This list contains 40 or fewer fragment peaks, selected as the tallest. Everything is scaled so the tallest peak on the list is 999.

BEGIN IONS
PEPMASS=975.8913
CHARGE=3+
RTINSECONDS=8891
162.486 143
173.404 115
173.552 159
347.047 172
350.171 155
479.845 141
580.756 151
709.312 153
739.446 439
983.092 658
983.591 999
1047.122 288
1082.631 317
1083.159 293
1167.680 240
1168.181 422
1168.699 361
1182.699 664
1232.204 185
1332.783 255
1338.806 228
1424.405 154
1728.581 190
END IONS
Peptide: YVSLEGLAQPVAVFLGVPFAKPPLGSLR - 90%
Mods: none | Intensity explained: 67% | Bonds covered: 9 of 27 | Neutral mass: 2924.652 Da | Residues the ladder does not order: Y1-S3, G6-L7, P10-L15, G16-V17, P18-K21, P22-R28
Matched peaks: {"739.45": "y7", "1182.70": "y11", "1338.81": "y13", "983.09": "y19++", "1047.12": "y20++", "1082.63": "y21++", "1167.68": "y23++", "1232.20": "y24++", "350.17": "b3", "983.59": "y19++ M+1", "1168.18": "y23++ M+1"}

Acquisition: The sample was obtained from Sus scrofa. Sample conditions: material: vocal fold; treatment: native (not decellularized). Digestion: trypsin. The peptides were measured on Orbitrap Fusion.